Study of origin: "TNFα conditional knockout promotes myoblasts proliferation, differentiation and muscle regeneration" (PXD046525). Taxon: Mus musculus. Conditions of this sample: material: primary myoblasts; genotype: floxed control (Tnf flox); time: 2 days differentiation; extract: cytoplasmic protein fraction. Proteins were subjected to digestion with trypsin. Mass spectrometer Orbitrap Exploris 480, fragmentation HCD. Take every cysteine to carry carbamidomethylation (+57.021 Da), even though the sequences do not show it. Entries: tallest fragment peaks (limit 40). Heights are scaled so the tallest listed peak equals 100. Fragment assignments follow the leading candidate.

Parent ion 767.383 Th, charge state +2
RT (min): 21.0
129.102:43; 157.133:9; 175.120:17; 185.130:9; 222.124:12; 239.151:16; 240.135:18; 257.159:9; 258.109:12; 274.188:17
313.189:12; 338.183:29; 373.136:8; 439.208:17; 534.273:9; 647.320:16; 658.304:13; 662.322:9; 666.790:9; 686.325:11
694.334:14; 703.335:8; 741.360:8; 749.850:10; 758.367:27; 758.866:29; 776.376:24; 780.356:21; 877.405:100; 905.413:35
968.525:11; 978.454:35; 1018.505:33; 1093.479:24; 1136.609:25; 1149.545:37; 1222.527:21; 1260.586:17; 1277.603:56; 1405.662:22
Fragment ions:
175.120: y1
239.151: b2-H2O
240.135: b2-NH3
257.159: b2
274.188: y2
534.273: y4
694.334: y11-H2O++
703.335: y11++
741.360: b6-NH3
758.866: precursor-NH3++
776.376: y6
905.413: y7
1018.505: y8
1149.545: y9
1260.586: b10
1277.603: y10
1405.662: y11
Shortlist:
1) KQQMLENQMEVR, 0.99
Mods: none | Monoisotopic mass: 1532.7439 Da | Explained intensity: 43% | Bond coverage: 9 of 11 | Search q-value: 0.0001 | Protein's organism: Mus musculus